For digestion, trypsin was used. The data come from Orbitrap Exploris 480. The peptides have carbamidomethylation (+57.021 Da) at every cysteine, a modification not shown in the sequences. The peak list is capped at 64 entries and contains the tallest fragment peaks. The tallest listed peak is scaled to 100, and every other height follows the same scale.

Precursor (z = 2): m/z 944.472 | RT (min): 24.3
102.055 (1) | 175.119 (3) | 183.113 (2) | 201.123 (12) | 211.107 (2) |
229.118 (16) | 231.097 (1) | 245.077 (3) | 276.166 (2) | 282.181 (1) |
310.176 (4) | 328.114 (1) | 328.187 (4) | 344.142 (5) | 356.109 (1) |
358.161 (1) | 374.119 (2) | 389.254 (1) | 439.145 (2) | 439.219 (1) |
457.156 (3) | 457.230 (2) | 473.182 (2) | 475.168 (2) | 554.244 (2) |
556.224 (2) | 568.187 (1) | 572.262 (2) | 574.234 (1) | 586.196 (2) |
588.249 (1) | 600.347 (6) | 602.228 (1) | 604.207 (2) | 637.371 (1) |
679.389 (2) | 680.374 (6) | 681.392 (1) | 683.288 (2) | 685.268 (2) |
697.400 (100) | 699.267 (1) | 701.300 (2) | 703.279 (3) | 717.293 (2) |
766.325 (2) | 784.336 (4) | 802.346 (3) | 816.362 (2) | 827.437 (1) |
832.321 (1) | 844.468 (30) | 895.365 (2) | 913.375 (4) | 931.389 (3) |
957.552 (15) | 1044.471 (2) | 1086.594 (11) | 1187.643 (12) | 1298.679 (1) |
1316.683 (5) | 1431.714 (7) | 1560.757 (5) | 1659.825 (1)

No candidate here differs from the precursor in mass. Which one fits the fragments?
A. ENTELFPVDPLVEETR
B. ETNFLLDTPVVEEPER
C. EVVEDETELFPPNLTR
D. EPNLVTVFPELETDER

Choice C, EVVEDETELFPPNLTR.

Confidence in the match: 0.99
Labelled peaks:
- y6, 697.400
- y7, 844.468
- b2, 229.118
- y8, 957.552
- a2, 201.123
- y10, 1187.643
- y9, 1086.594
- y12, 1431.714
- y6-NH3, 680.374
- y5, 600.347
- y11, 1316.683
- y13, 1560.757
- b3-H2O, 310.176
- b3, 328.187
- b8-H2O, 913.375
- b7-H2O, 784.336
- b8, 931.389
- y1, 175.119
- internal ED, 245.077
- b7, 802.346
- internal EDE, 374.119
- b2-H2O, 211.107
- b6, 701.300
- b5, 572.262
- b6-H2O, 683.288
- b5-H2O, 554.244
- internal EDET, 475.168
- y2, 276.166
- b4, 457.230
- b9, 1044.471
- y6-H2O, 679.389
- y3, 389.254
- y14, 1659.825
- a1, 102.055
- b4-H2O, 439.219
- y7-NH3, 827.437
- internal ET, 231.097
- internal EDE-H2O, 356.109
- y11-H2O, 1298.679